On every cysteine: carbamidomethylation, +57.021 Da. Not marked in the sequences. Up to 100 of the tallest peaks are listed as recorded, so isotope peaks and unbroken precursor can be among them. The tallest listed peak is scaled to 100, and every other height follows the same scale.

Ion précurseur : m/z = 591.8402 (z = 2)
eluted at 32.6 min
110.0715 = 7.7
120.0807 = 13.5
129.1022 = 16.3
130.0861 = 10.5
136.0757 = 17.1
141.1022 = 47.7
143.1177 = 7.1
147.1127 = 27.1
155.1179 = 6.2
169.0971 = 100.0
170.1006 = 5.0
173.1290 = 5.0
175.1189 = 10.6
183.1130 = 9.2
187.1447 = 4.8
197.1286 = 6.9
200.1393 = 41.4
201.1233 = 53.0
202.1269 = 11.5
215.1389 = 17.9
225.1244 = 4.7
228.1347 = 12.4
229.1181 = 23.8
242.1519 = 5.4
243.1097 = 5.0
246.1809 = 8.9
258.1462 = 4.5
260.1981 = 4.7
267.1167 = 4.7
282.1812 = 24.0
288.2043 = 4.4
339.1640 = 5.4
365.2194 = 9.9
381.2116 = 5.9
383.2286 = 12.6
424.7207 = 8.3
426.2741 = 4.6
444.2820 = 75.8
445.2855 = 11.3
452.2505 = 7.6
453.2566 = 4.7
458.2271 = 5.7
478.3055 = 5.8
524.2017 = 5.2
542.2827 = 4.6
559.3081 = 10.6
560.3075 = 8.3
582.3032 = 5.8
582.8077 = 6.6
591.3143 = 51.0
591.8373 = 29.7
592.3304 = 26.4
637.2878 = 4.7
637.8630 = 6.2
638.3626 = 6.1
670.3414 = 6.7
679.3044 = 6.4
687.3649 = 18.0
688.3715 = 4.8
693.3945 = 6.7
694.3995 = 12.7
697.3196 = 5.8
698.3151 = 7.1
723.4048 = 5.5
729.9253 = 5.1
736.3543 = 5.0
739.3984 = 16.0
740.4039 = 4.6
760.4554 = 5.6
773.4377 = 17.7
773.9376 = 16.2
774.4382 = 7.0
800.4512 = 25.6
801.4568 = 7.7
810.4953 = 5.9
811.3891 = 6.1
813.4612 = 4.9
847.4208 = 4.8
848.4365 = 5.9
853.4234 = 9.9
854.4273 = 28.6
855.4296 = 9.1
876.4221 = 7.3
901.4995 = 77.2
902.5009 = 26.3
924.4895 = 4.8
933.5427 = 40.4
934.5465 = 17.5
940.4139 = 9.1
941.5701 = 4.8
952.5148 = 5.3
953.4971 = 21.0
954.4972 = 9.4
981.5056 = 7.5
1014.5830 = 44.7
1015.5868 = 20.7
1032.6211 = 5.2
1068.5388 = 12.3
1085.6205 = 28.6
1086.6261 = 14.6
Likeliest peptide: PAITLQDPSIK
P(correct): 99%
Modifications: none
Elemental formula: C53H91N13O17
Precursor error: +0.2 ppm
Share of listed intensity explained: 56%
Precursor neutral mass: 1181.666 Da
Residues the ladder does not order: P8-S9
Peaks accounted for:
  129.1022 y1-H2O+
  130.0861 y1-NH3+
  141.1022 a2+
  147.1127 y1+
  169.0971 b2+
  170.1006 b2+ iso1
  173.1290 int(SI-CO)
  183.1130 int(SI-H2O)
  187.1447 int(IT-CO)
  197.1286 int(IT-H2O)
  201.1233 int(SI)
  202.1269 int(SI) iso1
  215.1389 int(IT)
  242.1519 int(LQ)
  260.1981 y2+
  282.1812 b3+
  365.2194 b4-H2O+
  383.2286 b4+
  426.2741 y4-H2O+
  444.2820 y4+
  445.2855 y4+ iso1
  458.2271 int(TLQD)
  478.3055 b5-H2O+
  542.2827 y5-NH3+
  559.3081 y5+
  591.8373 p++
  670.3414 y6-NH3+
  687.3649 y6+
  688.3715 y6+ iso1
  739.3984 b7+
  740.4039 b7+ iso1
  800.4512 y7+
  801.4568 y7+ iso1
  901.4995 y8+
  902.5009 y8+ iso1
  1014.5830 y9+
  1015.5868 y9+ iso1
  1085.6205 y10+
  1086.6261 y10+ iso1

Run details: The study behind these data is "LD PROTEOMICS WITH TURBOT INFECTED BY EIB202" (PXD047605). The specimen is from Scophthalmus maximus. Sample conditions: material: liver lipid droplets; time: 48 hours post-injection; treatment: PBS injection (control). Protease used: trypsin. Mass spectrometer Q Exactive HF, fragmentation HCD.